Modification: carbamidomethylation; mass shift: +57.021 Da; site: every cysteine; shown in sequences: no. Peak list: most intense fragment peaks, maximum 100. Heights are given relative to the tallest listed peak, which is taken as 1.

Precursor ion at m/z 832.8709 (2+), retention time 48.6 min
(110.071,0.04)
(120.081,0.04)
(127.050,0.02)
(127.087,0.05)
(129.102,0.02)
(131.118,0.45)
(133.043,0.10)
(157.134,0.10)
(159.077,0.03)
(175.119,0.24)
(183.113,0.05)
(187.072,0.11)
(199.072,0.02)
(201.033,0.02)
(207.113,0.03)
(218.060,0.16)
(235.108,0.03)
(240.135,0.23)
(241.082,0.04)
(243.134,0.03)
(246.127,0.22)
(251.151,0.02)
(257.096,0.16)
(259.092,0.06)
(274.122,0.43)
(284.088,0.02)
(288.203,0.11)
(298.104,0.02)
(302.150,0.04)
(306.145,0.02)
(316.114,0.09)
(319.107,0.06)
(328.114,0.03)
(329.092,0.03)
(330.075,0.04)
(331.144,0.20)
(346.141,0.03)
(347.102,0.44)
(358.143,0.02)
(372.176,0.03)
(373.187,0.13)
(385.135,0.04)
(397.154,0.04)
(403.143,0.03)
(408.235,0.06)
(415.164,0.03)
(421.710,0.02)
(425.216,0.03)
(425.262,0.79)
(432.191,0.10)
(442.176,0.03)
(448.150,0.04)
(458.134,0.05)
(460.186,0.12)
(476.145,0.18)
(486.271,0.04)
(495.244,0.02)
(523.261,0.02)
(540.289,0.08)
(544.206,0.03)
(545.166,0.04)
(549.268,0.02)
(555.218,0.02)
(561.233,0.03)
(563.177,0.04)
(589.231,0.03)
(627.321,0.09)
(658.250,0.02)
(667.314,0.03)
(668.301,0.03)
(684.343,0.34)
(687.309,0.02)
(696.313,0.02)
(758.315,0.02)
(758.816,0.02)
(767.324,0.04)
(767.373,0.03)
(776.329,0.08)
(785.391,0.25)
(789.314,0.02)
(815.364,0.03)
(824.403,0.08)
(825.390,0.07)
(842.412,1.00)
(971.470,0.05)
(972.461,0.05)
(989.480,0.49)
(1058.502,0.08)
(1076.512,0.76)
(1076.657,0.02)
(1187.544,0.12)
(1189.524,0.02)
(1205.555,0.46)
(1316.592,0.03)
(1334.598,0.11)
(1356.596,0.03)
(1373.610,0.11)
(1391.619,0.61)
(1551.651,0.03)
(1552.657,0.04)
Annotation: 175.119 -> y1, 288.203 -> y2, 425.262 -> y3, 540.289 -> y4, 627.321 -> y5, 684.343 -> y6, 785.391 -> y7, 842.412 -> y8, 421.710 -> y8 2+, 989.480 -> y9, 495.244 -> y9 2+, 1076.512 -> y10, 1205.555 -> y11, 1334.598 -> y12, 1391.619 -> y13, 696.313 -> y13 2+, 1551.651 -> y14, 776.329 -> y14 2+, 274.122 -> b2, 331.144 -> b3, 460.186 -> b4, 589.231 -> b5, 408.235 -> y3-NH3, 523.261 -> y4-NH3, 667.314 -> y6-NH3, 767.373 -> y7-H2O, 824.403 -> y8-H2O, 825.390 -> y8-NH3, 971.470 -> y9-H2O, 972.461 -> y9-NH3, 1058.502 -> y10-H2O, 1187.544 -> y11-H2O, 1316.592 -> y12-H2O, 1373.610 -> y13-H2O, 687.309 -> y13-H2O 2+, 767.324 -> y14-H2O 2+, 442.176 -> b4-H2O, 658.250 -> b6-H2O, 246.127 -> a2, 432.191 -> a4, 561.233 -> a5, 159.077 -> internal GT, 187.072 -> internal GE, 207.113 -> internal SF-CO, 218.060 -> internal CG, 235.108 -> internal SF, 241.082 -> internal EE-H2O, 251.151 -> internal HI, 259.092 -> internal EE, 298.104 -> internal GEE-H2O, 306.145 -> internal FGT, 316.114 -> internal GEE, 329.092 -> internal CGE-H2O, 347.102 -> internal CGE, 403.143 -> internal GEES, 476.145 -> internal CGEE, 110.071 -> imm. H, 120.081 -> imm. F, 133.043 -> imm. C(cam), 1552.657 -> y14 M+1
Proposed peptides:
- LCGEESFGTGSDHIR (confidence 80%)
- LCGEESFGTGSDHLR (confidence 15%)
These differ only by I and L, which have the same mass.

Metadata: organism=Homo sapiens. Recorded for this sample: clinical group: histologically normal; time: fetal; material: placenta; extract: basic reversed-phase peptide fractionation; method: basic reversed-phase fractionation, LTQ Orbitrap Elite; fraction: 23. Precursor fragmentation: HCD.